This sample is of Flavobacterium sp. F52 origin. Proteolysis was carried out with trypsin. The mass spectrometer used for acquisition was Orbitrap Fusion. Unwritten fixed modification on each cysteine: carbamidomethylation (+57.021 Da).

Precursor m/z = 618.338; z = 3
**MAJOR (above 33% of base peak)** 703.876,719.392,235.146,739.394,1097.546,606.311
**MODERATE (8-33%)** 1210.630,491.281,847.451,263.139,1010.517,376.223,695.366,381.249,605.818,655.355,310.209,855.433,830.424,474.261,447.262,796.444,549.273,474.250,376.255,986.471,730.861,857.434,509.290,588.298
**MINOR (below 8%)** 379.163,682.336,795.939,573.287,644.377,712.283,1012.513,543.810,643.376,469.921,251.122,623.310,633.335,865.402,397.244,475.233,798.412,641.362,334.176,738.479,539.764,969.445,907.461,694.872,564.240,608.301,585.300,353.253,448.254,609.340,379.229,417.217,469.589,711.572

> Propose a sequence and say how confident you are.
1. YVIAPVISYQIDDKTK, very high, 99%

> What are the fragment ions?
235.15 is a2; 263.14 is b2; 310.21 is int(PVI); 376.22 is b3; 376.26 is y3; 379.16 is int(SYQ); 381.25 is int(VIAP); 397.24 is int(PVIS); 447.26 is b4; 474.26 is y4-NH3; 491.28 is y4; 549.27 is y9²⁺; 588.30 is y5-H2O; 605.82 is y10²⁺; 606.31 is y5; 643.38 is b6; 655.36 is y11²⁺; 694.87 is y12-H2O²⁺; 695.37 is y12-NH3²⁺; 703.88 is y12²⁺; 719.39 is y6; 739.39 is y13²⁺; 795.94 is y14²⁺; 796.44 is y14²⁺+i; 830.42 is y7-NH3; 847.45 is y7; 1010.52 is y8; 1097.55 is y9; 1210.63 is y10

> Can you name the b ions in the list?
b2, b3, b4 and b6.

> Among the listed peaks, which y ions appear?
y3, y4, y5, y6, y7, y8, y9, y10, y11, y12, y13 and y14.

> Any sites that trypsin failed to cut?
Cleavage did not occur after K14; the total is 1.